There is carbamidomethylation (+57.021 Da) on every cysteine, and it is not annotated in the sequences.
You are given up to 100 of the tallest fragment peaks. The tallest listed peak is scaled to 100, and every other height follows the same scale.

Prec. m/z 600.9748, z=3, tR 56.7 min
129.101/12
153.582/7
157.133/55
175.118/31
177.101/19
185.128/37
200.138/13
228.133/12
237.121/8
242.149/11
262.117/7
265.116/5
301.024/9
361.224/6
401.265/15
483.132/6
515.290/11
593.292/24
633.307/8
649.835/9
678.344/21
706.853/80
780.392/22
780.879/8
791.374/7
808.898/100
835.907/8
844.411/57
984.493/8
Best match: LAGFGGLGQRPNPMTER
ID confidence: 0.99
Other possibilities: none found
Molecular formula: C77H125N25O23S
Calculated monoisotopic mass: 1799.9101 Da
Share of listed intensity explained: 69%
Bond coverage: 8 of 16
Protein match: Uncharacterized protein (NITMOv2_1768, A0A0K2GB67)
Residues: 160-176
Taxon: Nitrospira moscoviensis
Precursor neutral mass: 1799.903 Da
Fragment ions: 808.898 (y15^2), 706.853 (y13^2), 157.133 (a2), 185.128 (b2), 175.118 (y1), 593.292 (y10^2), 780.392 (y14^2), 678.344 (y12^2), 228.133 (internal-GGL), 242.149 (b3), 649.835 (y11^2), 835.907 (y16-NH3^2), 633.307 (y5), 262.117 (internal-GFG)

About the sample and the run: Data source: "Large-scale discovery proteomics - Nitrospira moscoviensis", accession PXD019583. Derived from Nitrospira moscoviensis. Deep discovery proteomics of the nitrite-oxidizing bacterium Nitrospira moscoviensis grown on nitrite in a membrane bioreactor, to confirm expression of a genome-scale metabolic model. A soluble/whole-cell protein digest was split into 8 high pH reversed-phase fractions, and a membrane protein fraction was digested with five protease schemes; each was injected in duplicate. The peptides result from digestion with trypsin. Instrument of acquisition: Q Exactive.